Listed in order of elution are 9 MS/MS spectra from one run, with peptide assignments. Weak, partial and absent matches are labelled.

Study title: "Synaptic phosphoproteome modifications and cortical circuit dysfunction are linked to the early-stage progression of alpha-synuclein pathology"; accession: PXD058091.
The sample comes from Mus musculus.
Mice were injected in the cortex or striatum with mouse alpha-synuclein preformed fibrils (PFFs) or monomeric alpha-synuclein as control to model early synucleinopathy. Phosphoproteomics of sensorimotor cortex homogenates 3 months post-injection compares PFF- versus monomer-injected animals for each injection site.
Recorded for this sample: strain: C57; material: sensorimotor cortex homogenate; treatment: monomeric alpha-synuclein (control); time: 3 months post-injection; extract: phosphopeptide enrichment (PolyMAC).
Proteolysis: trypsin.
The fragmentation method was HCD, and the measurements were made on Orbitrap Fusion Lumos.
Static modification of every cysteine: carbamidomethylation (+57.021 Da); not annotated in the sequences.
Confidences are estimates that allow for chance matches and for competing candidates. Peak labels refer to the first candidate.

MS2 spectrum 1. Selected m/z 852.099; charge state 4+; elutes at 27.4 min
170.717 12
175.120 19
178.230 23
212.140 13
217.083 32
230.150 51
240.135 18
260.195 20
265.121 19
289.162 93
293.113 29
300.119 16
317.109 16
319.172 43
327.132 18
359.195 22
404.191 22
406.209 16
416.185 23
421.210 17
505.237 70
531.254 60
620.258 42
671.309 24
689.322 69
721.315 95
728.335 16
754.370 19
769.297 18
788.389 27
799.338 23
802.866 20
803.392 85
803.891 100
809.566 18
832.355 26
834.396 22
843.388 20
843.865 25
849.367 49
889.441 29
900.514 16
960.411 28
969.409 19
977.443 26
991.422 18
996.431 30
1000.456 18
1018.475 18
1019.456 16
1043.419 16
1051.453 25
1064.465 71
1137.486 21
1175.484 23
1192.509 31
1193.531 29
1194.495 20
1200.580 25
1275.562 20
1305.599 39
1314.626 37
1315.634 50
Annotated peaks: 175.120 = y1, 212.140 = b2-18, 230.150 = b2, 289.162 = y3, 359.195 = b3, 404.191 = y4, 416.185 = y8-18^2+, 421.210 = internal KEY, 505.237 = y5, 620.258 = y6, 721.315 = y7, 832.355 = y8-17, 849.367 = y8, 960.411 = y9-17, 977.443 = y9, 1064.465 = y10, 1175.484 = y11-17, 1192.509 = y11, 1305.599 = y12
Peptide: TKEYVS(ph)NDATQS(ph)DDEEKLQSQQTDTDGGR (prob. 35%) or TKEYVS(ph)NDAT(ph)QSDDEEKLQSQQTDTDGGR (prob. 20%) or TKEY(ph)VS(ph)NDATQSDDEEKLQSQQTDTDGGR (prob. 15%) or TKEYVSNDAT(ph)QS(ph)DDEEKLQSQQTDTDGGR (prob. 10%)

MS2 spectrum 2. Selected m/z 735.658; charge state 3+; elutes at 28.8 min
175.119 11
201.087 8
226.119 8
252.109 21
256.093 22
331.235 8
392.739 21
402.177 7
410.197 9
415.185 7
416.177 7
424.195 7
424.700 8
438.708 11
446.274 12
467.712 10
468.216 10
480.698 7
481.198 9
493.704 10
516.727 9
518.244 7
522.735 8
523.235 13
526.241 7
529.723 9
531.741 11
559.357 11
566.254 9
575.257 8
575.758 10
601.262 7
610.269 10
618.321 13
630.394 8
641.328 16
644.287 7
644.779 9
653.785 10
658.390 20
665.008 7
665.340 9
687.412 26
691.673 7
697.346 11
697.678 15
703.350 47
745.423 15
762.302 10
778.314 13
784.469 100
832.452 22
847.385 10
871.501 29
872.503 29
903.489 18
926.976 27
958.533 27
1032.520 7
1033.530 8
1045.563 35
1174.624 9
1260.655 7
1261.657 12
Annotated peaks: 252.109 = b2, 331.235 = y3, 658.390 = y8, 665.340 = y15^2+, 745.423 = y9, 778.314 = b8-98, 832.452 = y10, 903.489 = y11
Peptide: NHPGSDTS(ph)PEAEASSGGGGVALK (prob. 60%) or NHPGSDT(ph)SPEAEASSGGGGVALK (prob. 15%) or NHPGS(ph)DTSPEAEASSGGGGVALK (prob. 15%)
Taxon: Mus musculus

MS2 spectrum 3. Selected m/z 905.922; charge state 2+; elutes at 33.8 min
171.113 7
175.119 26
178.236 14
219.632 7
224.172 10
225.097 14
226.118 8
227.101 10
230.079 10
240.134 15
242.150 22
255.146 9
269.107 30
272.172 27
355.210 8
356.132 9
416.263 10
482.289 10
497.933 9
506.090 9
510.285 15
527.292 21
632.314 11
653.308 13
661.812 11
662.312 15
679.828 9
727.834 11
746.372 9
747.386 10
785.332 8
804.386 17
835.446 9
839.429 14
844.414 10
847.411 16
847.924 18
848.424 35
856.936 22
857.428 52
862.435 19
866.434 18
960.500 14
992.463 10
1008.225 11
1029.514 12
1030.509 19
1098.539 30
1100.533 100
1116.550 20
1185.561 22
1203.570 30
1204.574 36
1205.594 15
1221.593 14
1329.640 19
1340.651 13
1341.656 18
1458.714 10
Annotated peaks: 175.119 = y1, 224.172 = b2-18, 255.146 = y2-17, 272.172 = y2, 355.210 = b3-18, 482.289 = a4, 510.285 = b4, 632.314 = y5, 746.372 = y6, 785.332 = y13^2+, 847.411 = y7, 856.936 = prec-98^2+, 960.500 = y8, 1029.514 = y9-98, 1116.550 = y10-98, 1203.570 = y11-98, 1204.574 = y11-98 M+1, 1340.651 = y12-98, 1341.656 = y12-98 M+1
Peptide: KLMHSSS(ph)LTNSCIPR (prob. 90%) or KLMHSS(ph)SLTNSCIPR (prob. 5%)
Taxon: Mus musculus | Residues whose order the peaks leave open: K1-L2, M3-H4, S5-S7, S11-I13

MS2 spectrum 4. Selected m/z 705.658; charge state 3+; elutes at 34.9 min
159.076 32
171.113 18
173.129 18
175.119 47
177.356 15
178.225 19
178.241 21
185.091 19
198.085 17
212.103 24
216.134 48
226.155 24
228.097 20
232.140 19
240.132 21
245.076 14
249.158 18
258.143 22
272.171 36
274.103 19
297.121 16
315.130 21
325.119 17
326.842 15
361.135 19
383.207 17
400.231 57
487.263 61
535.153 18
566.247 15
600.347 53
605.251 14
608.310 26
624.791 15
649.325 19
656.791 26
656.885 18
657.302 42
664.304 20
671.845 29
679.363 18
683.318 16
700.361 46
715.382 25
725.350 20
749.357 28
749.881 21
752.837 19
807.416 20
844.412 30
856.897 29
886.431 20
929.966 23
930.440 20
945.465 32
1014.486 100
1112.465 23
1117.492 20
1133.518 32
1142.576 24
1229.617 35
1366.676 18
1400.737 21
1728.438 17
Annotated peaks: 159.076 = b2, 171.113 = internal GI, 175.119 = y1, 185.091 = internal SP, 216.134 = internal SK, 228.097 = b3-18, 245.076 = internal ED, 258.143 = internal GIS, 274.103 = internal SAD, 315.130 = b4-18, 361.135 = internal SSAD, 383.207 = y3-17, 400.231 = y3, 487.263 = y4, 600.347 = y5, 664.304 = y11^2+, 700.361 = y13-98^2+, 749.357 = y13^2+, 807.416 = y15-98^2+, 844.412 = y7, 929.966 = y18-98^2+, 945.465 = y8, 1014.486 = y9-98, 1112.465 = y9, 1142.576 = y10-98, 1229.617 = y11-98
Peptide: ASSSADVGISKS(ph)TEDLSPQR (prob. 95%)
Taxon: Mus musculus | Residues whose order the peaks leave open: A1-S2, S3-V7, G8-I9, S10-K11, E14-D15, P18-Q19

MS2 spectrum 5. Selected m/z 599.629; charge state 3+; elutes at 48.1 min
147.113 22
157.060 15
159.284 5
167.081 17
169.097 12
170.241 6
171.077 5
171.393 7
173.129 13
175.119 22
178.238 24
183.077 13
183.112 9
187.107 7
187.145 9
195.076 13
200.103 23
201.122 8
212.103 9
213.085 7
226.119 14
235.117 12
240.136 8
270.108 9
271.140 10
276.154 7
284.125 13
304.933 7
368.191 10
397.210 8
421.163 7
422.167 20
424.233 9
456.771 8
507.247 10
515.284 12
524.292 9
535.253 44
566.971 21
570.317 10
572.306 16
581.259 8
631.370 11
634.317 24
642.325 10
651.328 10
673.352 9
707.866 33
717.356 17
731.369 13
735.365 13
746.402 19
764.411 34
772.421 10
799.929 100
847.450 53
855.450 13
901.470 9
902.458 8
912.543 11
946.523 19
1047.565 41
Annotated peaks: 147.113 = y1, 157.060 = b2-98, 276.154 = y2, 284.125 = internal PAD, 397.210 = internal PADL, 424.233 = y7^2+, 515.284 = y9-18^2+, 524.292 = y9^2+, 566.971 = prec-98^3+, 631.370 = y5, 746.402 = y6, 847.450 = y7, 946.523 = y8, 1047.565 = y9
Peptide: SS(ph)PADLVTVTDQKVEK (prob. 75%) or S(ph)SPADLVTVTDQKVEK (prob. 25%)
Taxon: Mus musculus

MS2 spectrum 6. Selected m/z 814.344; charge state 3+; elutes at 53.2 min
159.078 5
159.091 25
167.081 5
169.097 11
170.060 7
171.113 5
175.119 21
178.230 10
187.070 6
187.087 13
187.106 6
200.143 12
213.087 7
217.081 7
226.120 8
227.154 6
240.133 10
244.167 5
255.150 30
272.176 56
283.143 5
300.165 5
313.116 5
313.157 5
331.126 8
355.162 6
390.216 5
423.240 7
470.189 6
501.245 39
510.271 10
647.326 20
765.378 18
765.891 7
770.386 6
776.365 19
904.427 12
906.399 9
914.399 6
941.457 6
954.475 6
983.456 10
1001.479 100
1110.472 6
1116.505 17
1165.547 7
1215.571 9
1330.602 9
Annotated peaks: 159.078 = internal AD-28, 159.091 = immonium W, 175.119 = y1, 187.070 = internal AD, 213.087 = internal DP, 217.081 = internal TD, 226.120 = internal PQ, 272.176 = a2, 313.116 = internal TDN-18, 331.126 = internal TDN, 355.162 = internal PQE, 423.240 = y3, 470.189 = internal DPQE, 501.245 = y8^2+, 510.271 = y4, 647.326 = y5, 776.365 = y6, 904.427 = y7, 914.399 = y16-98^2+, 983.456 = y8-18, 1001.479 = y8, 1116.505 = y9, 1215.571 = y10, 1330.602 = y11
Peptide: WITDNQDS(ph)ADVDPQEHSFTR (prob. 85%) or WIT(ph)DNQDSADVDPQEHSFTR (prob. 10%)
Taxon: Mus musculus | Residues whose order the peaks leave open: W1-A9, F18-T19

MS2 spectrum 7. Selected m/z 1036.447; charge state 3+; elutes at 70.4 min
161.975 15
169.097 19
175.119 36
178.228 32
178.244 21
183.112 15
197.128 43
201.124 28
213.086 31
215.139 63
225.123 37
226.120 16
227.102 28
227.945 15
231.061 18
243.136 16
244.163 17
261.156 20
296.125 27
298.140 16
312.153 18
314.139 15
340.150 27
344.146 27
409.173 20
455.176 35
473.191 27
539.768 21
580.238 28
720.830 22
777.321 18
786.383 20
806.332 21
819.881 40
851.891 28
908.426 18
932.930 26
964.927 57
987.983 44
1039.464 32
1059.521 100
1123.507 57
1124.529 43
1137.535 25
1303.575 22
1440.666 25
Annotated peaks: 175.119 = y1, 215.139 = a2, 225.123 = b2-18, 243.136 = b2, 340.150 = b3-18, 344.146 = internal LDD, 455.176 = b4-18, 473.191 = b4, 580.238 = internal PTHED, 786.383 = b7, 819.881 = y14-64^2+, 851.891 = y14^2+, 932.930 = y16-64^2+, 964.927 = y16^2+, 1059.521 = y9-64, 1123.507 = y9, 1440.666 = y25-98^2+
Peptide: ELDDISLT(ph)PDPEPTHEDPNYLM(ox)ANER (prob. 65%) or ELDDIS(ph)LTPDPEPTHEDPNYLM(ox)ANER (prob. 20%)

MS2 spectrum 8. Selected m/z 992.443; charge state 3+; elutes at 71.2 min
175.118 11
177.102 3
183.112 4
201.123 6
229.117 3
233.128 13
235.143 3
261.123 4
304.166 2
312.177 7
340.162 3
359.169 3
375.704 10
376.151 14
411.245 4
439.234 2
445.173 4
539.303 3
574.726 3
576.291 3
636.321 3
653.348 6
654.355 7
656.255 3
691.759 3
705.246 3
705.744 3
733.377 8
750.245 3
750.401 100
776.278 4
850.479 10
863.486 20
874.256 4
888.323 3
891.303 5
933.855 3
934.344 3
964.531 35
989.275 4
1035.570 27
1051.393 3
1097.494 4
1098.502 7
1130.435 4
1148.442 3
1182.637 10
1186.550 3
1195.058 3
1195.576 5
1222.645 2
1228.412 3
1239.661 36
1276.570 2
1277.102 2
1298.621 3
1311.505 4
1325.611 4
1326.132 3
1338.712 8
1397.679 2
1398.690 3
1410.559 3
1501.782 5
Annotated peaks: 175.118 = y1, 201.123 = a2, 229.117 = b2, 233.128 = internal PY-28, 261.123 = internal PY, 304.166 = internal VGF, 312.177 = y2, 340.162 = internal PNQ, 375.704 = y6^2+, 376.151 = internal DPY, 411.245 = y3, 539.303 = y4, 576.291 = internal PNQVH, 636.321 = y5-17, 653.348 = y5, 733.377 = y6-17, 750.401 = y6, 863.486 = y7, 964.531 = y8, 1035.570 = y9, 1182.637 = y10, 1195.058 = y21-98^2+, 1222.645 = y11-17, 1239.661 = y11, 1276.570 = y22-98^2+, 1338.712 = y12, 1501.782 = y13
Peptide: LDPYDS(ph)SEDDKEYVGFATLPNQVHR (prob. 60%) or LDPYDSS(ph)EDDKEYVGFATLPNQVHR (prob. 40%)
Taxon: Mus musculus

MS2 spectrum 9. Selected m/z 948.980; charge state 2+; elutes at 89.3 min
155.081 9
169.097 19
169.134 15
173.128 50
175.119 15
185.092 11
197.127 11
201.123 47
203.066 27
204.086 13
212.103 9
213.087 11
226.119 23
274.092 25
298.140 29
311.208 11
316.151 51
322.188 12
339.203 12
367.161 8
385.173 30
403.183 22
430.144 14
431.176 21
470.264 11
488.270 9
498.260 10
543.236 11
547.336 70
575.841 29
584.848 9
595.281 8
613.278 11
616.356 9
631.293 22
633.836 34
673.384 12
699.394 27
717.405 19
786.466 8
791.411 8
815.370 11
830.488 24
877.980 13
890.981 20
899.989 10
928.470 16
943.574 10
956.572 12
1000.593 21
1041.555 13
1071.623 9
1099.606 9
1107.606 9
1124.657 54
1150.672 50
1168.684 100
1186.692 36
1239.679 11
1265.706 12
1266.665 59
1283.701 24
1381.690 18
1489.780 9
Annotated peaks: 169.097 = internal PA, 173.128 = a2, 175.119 = y1, 185.092 = internal DP-28, 201.123 = b2, 203.066 = internal DS, 213.087 = internal DP, 226.119 = internal PAG, 298.140 = b3-18, 316.151 = b3, 322.188 = y2, 339.203 = internal PAGL, 385.173 = b4-18, 403.183 = b4, 431.176 = internal DSLD, 498.260 = b5-18, 547.336 = y4, 584.848 = y11-98^2+, 613.278 = b6-18, 616.356 = y5-98, 631.293 = b6, 633.836 = y11^2+, 717.405 = y6-98, 791.411 = y14^2+, 830.488 = y7-98, 899.989 = prec-98^2+, 928.470 = y7, 943.574 = y8-98, 1000.593 = y9-98, 1041.555 = y8, 1071.623 = y10-98, 1168.684 = y11-98, 1266.665 = y11, 1283.701 = y12-98, 1381.690 = y12
Peptide: SLDSLDPAGLLTS(ph)PKFR (prob. 98%)
Taxon: Mus musculus | Residues whose order the peaks leave open: S1-L2, P7-G9, L11-S13, P14-K15